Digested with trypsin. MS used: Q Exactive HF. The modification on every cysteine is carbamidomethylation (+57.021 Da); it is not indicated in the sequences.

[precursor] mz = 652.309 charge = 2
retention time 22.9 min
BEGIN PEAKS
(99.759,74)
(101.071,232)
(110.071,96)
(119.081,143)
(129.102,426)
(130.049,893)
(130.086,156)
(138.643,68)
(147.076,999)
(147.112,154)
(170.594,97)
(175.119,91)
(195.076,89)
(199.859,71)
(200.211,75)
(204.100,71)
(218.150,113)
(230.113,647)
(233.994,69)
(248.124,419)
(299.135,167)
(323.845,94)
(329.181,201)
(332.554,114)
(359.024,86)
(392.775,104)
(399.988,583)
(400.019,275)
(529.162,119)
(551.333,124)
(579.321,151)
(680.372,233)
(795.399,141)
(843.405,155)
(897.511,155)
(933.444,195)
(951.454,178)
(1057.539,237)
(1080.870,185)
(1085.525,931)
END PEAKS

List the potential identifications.
TQVLHTDSSSTQ, 99%

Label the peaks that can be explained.
101.071 = imm Q | 110.071 = imm H | 130.049 = y1-17 | 147.076 = y1 | 230.113 = b2 | 248.124 = y2 | 329.181 = b3 | 551.333 = a5 | 579.321 = b5 | 680.372 = b6 | 795.399 = b7 | 951.454 = b9-18

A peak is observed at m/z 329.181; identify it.
Identity of m/z 329.181: b3 - the first 3 residues (TQV), charge 1+.

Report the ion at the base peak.
The ion y1 gives the peak at m/z 147.076; it corresponds to the last residue (Q), charge 1+.

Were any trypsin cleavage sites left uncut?
It has none.